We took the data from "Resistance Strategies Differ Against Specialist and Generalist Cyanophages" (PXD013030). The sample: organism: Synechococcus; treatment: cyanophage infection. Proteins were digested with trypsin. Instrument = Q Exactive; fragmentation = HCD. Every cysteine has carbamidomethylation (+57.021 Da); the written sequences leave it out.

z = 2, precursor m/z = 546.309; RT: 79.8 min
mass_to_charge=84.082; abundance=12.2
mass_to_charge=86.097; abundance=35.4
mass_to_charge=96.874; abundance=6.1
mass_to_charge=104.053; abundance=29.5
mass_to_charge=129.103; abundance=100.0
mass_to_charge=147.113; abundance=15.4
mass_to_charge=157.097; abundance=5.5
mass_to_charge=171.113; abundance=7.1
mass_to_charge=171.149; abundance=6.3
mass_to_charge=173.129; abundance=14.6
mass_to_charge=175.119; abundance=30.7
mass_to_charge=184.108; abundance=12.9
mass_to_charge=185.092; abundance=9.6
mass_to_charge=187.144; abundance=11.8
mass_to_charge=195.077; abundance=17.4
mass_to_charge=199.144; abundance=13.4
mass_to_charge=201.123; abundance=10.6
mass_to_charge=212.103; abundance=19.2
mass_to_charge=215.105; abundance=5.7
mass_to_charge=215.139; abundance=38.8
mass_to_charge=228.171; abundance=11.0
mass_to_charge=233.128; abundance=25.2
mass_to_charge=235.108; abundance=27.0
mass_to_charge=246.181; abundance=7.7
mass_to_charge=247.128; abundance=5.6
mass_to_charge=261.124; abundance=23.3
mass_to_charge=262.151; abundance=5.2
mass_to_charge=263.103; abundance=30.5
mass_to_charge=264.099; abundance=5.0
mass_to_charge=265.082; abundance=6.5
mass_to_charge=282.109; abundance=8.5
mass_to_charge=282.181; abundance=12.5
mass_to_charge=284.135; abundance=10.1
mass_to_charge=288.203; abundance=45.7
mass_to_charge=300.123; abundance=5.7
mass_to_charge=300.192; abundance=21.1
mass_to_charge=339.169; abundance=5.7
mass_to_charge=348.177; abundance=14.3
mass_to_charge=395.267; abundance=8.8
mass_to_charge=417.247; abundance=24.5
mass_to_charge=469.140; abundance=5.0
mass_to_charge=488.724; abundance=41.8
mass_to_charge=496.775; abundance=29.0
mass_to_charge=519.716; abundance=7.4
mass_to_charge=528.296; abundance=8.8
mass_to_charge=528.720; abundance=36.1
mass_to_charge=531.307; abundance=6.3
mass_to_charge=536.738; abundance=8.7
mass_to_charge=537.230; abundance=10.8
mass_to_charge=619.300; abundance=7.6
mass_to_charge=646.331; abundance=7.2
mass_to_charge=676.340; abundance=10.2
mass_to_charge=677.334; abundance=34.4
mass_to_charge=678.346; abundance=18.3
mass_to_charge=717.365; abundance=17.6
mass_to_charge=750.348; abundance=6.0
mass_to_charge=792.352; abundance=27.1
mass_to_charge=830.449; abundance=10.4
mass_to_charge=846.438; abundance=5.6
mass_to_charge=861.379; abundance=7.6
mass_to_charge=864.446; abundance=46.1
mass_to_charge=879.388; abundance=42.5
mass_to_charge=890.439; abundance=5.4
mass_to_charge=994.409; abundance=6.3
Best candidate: VKGEFDAVVK
Reliability: 0.90
Alternative assignments: none in contention
Mods: none
Formula: C50H82N12O15
Share of listed intensity explained: 20%
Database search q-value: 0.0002
Observed mass: 1090.603 Da
Residues the ladder does not order: G3-V8
Peak labels: immonium K-NH3 at 84.082, y1-H2O at 129.103, y1 at 147.113, b2 at 228.171, y2 at 246.181, y9++ at 496.775, b8 at 846.438, y8 at 864.446
Probable co-eluting peptide: NPSDMEEIR/2 at m/z 545.75, with y1 at 175.119, b2 at 212.103, y2 at 288.203, y3 at 417.247, y5 at 677.334, y6 at 792.352, y7 at 879.388